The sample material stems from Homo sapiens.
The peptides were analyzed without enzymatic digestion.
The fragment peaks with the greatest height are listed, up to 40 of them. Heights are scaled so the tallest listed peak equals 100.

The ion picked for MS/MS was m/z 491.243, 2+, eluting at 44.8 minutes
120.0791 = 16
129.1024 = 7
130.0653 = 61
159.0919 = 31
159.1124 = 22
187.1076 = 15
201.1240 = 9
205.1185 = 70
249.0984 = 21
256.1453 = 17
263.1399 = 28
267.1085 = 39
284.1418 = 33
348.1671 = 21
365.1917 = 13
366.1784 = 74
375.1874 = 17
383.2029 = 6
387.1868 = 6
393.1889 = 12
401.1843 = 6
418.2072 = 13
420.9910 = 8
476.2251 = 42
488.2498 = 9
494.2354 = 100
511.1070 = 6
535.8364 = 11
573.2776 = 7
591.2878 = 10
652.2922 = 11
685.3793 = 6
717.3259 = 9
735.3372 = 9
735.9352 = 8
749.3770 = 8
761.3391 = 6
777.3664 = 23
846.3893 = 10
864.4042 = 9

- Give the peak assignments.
  205.1185 [y2 +SV] | 488.2498 [y4 +PW] | 267.1085 [b2 +EH] | 366.1784 [b3 +V] | 494.2354 [b4 +Q] | 591.2878 [b5 +P] | 777.3664 [b6 +W] | 864.4042 [b7 +S] | 187.1076 [y2-H2O] | 418.2072 [y7-NH3^2+] | 249.0984 [b2-H2O] | 348.1671 [b3-H2O] | 476.2251 [b4-H2O] | 573.2776 [b5-H2O] | 846.3893 [b7-H2O] | 749.3770 [a6] | 365.1917 [int. HVQ] | 159.0919 [imm(W)]

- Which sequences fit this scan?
  EHVQPWSV
Conf.: 0.99

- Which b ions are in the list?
  b2, b3, b4, b5, b6 and b7.

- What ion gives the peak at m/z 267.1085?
  m/z 267.1085 is assigned as b2, that is, the first 2 residues (EH), charge 1+.

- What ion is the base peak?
  The annotation at m/z 494.2354 is b4, which stands for the first 4 residues (EHVQ), charge 1+.

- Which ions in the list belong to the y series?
  y2 and y4.